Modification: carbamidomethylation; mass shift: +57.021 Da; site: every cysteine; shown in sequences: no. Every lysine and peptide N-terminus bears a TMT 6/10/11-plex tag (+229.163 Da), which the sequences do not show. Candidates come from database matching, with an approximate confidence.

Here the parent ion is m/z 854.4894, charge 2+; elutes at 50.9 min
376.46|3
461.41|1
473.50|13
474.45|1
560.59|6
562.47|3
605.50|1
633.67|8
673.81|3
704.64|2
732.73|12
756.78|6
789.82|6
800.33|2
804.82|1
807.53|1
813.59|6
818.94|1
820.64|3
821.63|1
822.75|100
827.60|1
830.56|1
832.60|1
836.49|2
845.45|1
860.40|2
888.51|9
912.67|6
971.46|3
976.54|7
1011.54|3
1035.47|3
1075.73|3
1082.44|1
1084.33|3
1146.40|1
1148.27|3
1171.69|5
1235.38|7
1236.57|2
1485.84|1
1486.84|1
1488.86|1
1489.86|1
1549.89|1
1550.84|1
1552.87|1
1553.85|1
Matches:
1. SGSTAVGVM(+15.99)ISPK, 0.99
Modifications: oxidation on M9
Elemental formula: C68[13C]8H132N16[15N]2O23S
Precursor error: -0.0 ppm
Explained intensity: 32%
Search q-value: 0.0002
Protein match: Protein phosphatase 1B (PPM1B, O75688)
Residues: 130-142
Species: Homo sapiens
Observed mass: 1706.964 Da
Residues whose order the peaks leave open: S1-T4
Marked peaks: y1 at 376.46; y2 at 473.50; y2+i at 474.45; y3 at 560.59; b4 at 562.47; b5 at 633.67; y4 at 673.81; b6 at 732.73; b7 at 789.82; y5 at 820.64; y5+i at 821.63; b8 at 888.51; y7 at 976.54; b9 at 1035.47; y8 at 1075.73

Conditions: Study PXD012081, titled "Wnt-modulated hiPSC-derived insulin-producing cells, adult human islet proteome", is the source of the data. Biological source: Homo sapiens. The protease used was trypsin. How were the spectra acquired? On Orbitrap Fusion, using CID. The fragment scans are low resolution (about ±0.5 m/z).